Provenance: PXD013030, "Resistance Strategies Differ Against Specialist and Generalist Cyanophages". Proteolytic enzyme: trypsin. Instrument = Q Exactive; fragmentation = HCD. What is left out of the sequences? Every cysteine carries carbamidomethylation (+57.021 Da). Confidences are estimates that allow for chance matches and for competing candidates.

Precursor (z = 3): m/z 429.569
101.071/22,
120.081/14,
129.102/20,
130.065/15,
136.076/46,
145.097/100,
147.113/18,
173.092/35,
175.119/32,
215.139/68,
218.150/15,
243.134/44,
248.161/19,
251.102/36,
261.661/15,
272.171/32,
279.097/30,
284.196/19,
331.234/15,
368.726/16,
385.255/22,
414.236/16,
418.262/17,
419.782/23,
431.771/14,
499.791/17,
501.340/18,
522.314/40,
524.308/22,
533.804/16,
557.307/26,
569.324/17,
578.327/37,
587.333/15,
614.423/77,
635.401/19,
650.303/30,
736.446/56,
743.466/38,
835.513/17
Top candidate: TADYVTLHIPR picked at isotope +1
Estimated confidence: 90%
Formula: C58H92N16O17
Theoretical neutral mass: 1284.6826 Da
Bond coverage: 9 of 10
Neutral mass: 1285.685 Da (M+1 peak)
Order not fixed by the main ion series: T1-A2
Annotation: 136.076 is Y immonium, 145.097 is a2, 173.092 is b2, 175.119 is y1, 215.139 is internal TL, 251.102 is internal DY-CO, 261.661 is y4^2, 272.171 is y2, 279.097 is internal DY, 368.726 is y6^2, 385.255 is y3, 418.262 is y7^2, 499.791 is y8^2, 522.314 is y4, 557.307 is y9^2, 635.401 is y5, 736.446 is y6, 835.513 is y7